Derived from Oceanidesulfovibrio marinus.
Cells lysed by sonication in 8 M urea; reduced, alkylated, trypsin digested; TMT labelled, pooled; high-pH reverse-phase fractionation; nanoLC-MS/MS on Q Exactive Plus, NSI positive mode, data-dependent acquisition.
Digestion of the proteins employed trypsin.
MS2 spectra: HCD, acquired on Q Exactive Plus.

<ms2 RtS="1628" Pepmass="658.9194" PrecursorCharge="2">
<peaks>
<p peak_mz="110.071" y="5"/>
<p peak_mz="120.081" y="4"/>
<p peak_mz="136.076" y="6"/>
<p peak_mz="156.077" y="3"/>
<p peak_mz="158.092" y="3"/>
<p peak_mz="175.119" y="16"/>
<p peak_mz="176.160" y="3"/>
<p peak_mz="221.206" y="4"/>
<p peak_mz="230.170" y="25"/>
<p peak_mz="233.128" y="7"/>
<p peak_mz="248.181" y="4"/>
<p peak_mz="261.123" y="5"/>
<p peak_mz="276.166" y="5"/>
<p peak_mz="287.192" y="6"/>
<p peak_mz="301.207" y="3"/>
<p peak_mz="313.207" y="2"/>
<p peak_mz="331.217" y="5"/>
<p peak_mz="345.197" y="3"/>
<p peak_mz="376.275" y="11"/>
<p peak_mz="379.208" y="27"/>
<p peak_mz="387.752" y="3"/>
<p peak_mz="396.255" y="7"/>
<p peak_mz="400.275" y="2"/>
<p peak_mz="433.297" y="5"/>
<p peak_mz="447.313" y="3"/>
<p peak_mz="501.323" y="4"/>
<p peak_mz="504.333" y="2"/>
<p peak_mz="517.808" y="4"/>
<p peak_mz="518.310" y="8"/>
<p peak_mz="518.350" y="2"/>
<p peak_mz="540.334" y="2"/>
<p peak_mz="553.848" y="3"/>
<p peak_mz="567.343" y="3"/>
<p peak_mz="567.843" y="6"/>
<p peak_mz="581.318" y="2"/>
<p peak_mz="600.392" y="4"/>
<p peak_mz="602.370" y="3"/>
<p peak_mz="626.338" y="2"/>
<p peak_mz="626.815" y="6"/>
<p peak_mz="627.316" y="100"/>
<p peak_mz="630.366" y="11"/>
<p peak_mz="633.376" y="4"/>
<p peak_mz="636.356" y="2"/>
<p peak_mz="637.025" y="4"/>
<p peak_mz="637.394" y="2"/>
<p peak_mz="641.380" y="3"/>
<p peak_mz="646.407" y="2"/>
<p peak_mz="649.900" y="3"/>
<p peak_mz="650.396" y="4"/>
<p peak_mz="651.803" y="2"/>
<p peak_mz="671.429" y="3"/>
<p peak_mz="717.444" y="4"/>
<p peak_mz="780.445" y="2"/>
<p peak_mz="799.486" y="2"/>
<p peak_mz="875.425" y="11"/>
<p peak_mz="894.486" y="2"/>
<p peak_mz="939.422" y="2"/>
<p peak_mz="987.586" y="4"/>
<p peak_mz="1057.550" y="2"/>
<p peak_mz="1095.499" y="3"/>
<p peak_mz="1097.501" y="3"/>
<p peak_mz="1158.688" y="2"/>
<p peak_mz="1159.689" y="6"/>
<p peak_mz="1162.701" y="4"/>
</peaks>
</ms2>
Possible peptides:
  (+229.16)-GLTVAQAAK(+229.16) | 0.90
Theoretical neutral mass: 1315.8229 Da
Cleavages seen: 8 of 8
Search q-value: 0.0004
Peak assignments: 376.275: y(1) +K(+229.16), 447.313: y(2) +A, 518.350: y(3) +A, 646.407: y(4) +Q, 717.444: y(5) +A, 287.192: b(1) +(+229.16)-G, 400.275: b(2) +L, 501.323: b(3) +T, 600.392: b(4) +V, 671.429: b(5) +A, 799.486: b(6) +Q, 230.170: intact tag